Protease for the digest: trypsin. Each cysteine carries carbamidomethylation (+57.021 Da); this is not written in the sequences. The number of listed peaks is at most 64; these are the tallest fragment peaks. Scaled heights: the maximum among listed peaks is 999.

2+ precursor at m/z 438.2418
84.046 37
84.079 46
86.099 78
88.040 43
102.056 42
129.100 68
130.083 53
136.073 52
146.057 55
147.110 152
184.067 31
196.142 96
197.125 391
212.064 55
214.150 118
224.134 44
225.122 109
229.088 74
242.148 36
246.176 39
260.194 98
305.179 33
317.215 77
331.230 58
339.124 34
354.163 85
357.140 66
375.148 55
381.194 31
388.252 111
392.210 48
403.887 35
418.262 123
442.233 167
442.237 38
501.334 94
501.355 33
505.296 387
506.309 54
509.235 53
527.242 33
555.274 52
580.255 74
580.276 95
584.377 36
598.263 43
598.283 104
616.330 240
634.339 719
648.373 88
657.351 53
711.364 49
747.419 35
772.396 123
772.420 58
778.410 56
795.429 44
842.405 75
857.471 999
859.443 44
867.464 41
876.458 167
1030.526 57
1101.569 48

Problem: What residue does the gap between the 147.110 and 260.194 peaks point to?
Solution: The peaks are 113.084 apart, matching leucine or isoleucine (L/I) with residue mass 113.084.

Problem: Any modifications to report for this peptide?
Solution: No.

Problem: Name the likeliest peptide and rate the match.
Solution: QIESSAIK
Confidence in the match: near certain
Competing matches: n/a

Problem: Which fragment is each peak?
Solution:
| m/z | ion |
|---|---|
| 84.079 | immonium K-NH3 |
| 129.100 | y1-H2O |
| 130.083 | y1-NH3 |
| 147.110 | y1 |
| 214.150 | a2 |
| 224.134 | b2-H2O |
| 225.122 | b2-NH3 |
| 242.148 | b2 |
| 260.194 | y2 |
| 331.230 | y3 |
| 354.163 | b3-NH3 |
| 375.148 | int(ESSA) |
| 418.262 | y4 |
| 505.296 | y5 |
| 527.242 | b5-H2O |
| 598.283 | b6-H2O |
| 616.330 | y6-H2O |
| 634.339 | y6 |
| 711.364 | b7-H2O |
| 747.419 | y7 |

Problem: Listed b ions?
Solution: b2.

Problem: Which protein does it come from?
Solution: RNA polymerase sigma factor RpoD (rpoD, P55993, Helicobacter pylori), residues 647 to 654.